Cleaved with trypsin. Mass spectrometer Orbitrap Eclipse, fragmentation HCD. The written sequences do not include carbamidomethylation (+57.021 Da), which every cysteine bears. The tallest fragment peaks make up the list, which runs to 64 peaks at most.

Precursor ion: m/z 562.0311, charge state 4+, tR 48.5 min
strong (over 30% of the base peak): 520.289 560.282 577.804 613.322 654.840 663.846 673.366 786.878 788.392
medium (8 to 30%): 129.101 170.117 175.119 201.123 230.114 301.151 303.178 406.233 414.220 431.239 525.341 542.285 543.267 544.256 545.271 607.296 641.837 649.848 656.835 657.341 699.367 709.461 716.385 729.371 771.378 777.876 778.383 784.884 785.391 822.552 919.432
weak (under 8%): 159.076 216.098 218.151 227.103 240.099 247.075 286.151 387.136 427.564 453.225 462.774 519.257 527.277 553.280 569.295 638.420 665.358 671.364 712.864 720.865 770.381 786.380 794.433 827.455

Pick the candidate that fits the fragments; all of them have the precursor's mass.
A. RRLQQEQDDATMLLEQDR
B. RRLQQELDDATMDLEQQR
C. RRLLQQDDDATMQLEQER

Answer: B
Count the b and y ions that match: 2 for A, 15 for B and 3 for C.

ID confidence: 99%
Annotated peaks: b9^2 at 577.804 | y6 at 788.392 | b13^2 at 786.878 | y4 at 560.282 | b11-H2O^2 at 654.840 | b11^2 at 663.846 | b10^2 at 613.322 | y5 at 673.366 | b8^2 at 520.289 | y3 at 431.239 | y7 at 919.432 | y1 at 175.119 | b12^2 at 729.371 | b13-H2O^2 13C at 778.383 | b6^2 at 406.233 | y2 at 303.178 | b13-H2O^2 at 777.876 | y6-NH3 at 771.378 | b9-NH3^2 at 569.295 | internal-MD at 247.075 | y6-H2O at 770.381 | b6-NH3 at 794.433 | y2-NH3 at 286.151 | b7^2 at 462.774